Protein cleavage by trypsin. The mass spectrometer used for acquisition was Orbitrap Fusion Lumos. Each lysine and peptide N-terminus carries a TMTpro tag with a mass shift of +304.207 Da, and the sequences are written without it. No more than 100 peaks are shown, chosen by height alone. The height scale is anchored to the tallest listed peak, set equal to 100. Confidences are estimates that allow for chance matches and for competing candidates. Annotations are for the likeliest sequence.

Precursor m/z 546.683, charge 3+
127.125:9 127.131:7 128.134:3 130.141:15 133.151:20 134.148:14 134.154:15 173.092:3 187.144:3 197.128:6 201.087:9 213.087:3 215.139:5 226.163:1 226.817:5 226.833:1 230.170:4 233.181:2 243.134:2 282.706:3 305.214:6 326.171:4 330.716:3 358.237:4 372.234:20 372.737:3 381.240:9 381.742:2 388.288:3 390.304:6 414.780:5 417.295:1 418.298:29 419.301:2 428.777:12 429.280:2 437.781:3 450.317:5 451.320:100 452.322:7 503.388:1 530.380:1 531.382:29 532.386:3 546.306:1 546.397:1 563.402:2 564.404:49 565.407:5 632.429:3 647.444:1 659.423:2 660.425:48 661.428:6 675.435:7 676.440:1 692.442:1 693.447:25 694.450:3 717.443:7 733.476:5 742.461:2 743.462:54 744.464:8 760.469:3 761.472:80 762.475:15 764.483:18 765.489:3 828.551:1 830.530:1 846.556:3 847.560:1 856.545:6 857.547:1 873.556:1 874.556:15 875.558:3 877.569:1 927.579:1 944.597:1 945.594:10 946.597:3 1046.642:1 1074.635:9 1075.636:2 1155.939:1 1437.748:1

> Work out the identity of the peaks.
y1 (451.320) | y1++ (226.163) | y2 (564.404) | y2++ (282.706) | y3 (693.447) | y4 (764.483) | y5 (877.569) | b1 (418.298) | b2 (531.382) | b3 (660.425) | b4 (761.472) | b5 (874.556) | b6 (945.594) | b7 (1074.635) | y2-H2O (546.397) | y3-H2O (675.435) | b4-H2O (743.462) | b5-H2O (856.545) | b6-H2O (927.579) | a1 (390.304) | a2 (503.388) | a3 (632.429) | a4 (733.476) | a5 (846.556) | a7 (1046.642) | int(AE-CO) (173.092) | int(TL-CO) (187.144) | int(TL-H2O) (197.128) | int(AE) (201.087) | int(TL) (215.139) | int(LE) (243.134) | whole tag (305.214) | reporter ion (127.125) | reporter ion (127.131) | reporter ion (128.134) | reporter ion (130.141) | reporter ion (133.151) | reporter ion (134.148) | reporter ion (134.154) | b1 isotope (419.301) | y1 isotope (452.322) | b2 isotope (532.386) | y2 isotope (565.407) | b3 isotope (661.428) | y3-H2O isotope (676.440) | y3 isotope (694.450) | b4-H2O isotope (744.464) | b4 isotope (762.475) | y4 isotope (765.489) | a5 isotope (847.560) | b5-H2O isotope (857.547) | b5 isotope (875.558) | b6 isotope (946.597) | b7 isotope (1075.636)

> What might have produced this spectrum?
ILETLAEIK
P(correct): 0.99

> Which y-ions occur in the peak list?
y1, y2, y3, y4 and y5.

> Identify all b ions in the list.
b1, b2, b3, b4, b5, b6 and b7.